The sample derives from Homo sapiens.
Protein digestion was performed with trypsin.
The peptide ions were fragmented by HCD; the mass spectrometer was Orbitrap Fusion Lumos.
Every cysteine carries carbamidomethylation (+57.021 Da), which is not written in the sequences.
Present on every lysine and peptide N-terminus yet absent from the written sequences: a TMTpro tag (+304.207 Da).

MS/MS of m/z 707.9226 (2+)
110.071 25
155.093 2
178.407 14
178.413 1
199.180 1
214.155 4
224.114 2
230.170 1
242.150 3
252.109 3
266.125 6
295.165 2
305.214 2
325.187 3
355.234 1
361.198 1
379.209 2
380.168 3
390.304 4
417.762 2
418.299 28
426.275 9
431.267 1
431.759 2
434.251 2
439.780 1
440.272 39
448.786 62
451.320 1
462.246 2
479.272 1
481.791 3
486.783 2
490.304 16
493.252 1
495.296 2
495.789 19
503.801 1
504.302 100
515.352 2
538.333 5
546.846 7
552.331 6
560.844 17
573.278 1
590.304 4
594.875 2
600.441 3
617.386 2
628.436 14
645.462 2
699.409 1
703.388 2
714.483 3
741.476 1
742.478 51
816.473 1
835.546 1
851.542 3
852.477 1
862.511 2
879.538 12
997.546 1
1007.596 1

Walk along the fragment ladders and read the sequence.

Precursor at m/z 707.9226 and 2+, hence neutral mass 1413.831 Da.

The b series is read from the N-terminus and starts from a proton (1.007):
b1 418.299: +417.292 = L/I with the terminal +304.21
b2 515.352: +97.053 = P
b3 628.436: +113.084 = L/I
b4 742.478: +114.042 = N
b5 879.538: +137.060 = H
b6 1007.596: +128.058 = Q
Mass difference, last b ion to MH+ minus H2O: 389.23 = residues left unassigned

Combined: LPLNHQ[389.23 Da]. These steps give only the mass of each gap. Each L may be isoleucine.

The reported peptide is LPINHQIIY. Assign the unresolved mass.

389.23 Da is IIY, whose residues add up to 389.231.
Peptide mass: 1413.830 Da (calculated).

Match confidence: 99%
Explained peaks: {"b6(2+)": 504.30, "b4": 742.48, "b5(2+)": 440.27, "b1": 418.30, "Imm-H": 110.07, "b6-17(2+)": 495.79, "b7(2+)": 560.84, "b3": 628.44, "b5": 879.54, "int(HQ)": 266.13, "b7-17(2+)": 552.33, "int(PINHQ)": 590.30, "a1": 390.30, "int(QI-28)": 214.16, "a3": 600.44, "a4": 714.48, "a5": 851.54, "int(NHQ)": 380.17, "int(PIN)": 325.19, "int(QI)": 242.15, "int(NH)": 252.11, "int(PINHQI)": 703.39, "b6-18(2+)": 495.30, "b5-17": 862.51, "int(HQI)": 379.21, "int(PINH)": 462.25, "int(NH-28)": 224.11, "b2": 515.35, "b5-17(2+)": 431.76, "b8(2+)": 617.39, "y2": 295.17, "tag ion": 305.21, "y8": 997.55, "int(INHQ)": 493.25, "parent-17(2+)": 699.41, "b5-18(2+)": 431.27, "int(QII)": 355.23, "b6": 1007.60}